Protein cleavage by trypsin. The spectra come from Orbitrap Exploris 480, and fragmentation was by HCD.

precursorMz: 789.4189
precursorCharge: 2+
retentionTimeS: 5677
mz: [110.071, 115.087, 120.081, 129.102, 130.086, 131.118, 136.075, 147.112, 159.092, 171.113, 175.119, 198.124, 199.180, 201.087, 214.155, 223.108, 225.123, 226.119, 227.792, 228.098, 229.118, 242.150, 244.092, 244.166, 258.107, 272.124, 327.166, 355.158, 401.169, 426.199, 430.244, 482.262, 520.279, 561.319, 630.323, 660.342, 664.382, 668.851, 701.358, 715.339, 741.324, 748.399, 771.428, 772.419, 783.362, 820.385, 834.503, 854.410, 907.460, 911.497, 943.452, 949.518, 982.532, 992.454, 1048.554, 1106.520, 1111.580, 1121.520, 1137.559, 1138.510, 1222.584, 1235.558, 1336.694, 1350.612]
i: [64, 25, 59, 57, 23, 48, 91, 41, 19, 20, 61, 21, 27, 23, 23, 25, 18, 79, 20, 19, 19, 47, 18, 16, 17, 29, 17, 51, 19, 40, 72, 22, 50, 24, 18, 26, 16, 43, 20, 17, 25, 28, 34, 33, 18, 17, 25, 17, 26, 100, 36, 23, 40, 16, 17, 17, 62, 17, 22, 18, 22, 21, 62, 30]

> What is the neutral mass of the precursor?
From (m/z − 1.00728) × 2 we get 1576.823 Da.

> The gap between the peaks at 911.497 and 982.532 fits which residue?
For a gap of 71.035, the match is alanine (A), with residue mass 71.037.

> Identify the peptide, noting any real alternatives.
1. LQPQEAPLAAEPWK 0.99

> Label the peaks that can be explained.
147.112: y1+
430.244: y3+
630.323: y5+
701.358: y6+
911.497: y8+
982.532: y9+
1111.580: y10+
1336.694: y12+
668.851: y12++
242.150: b2+
129.102: y1-H2O+
130.086: y1-NH3+
660.342: y12-NH3++
225.123: b2-NH3+
214.155: a2+
272.124: internal AAE
355.158: internal PQE
426.199: internal PQEA
482.262: internal PLAAE
159.092: imm W

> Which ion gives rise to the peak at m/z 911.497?
mz=911.497; ion=y8+; description=the last 8 residues (PLAAEPWK), charge 1+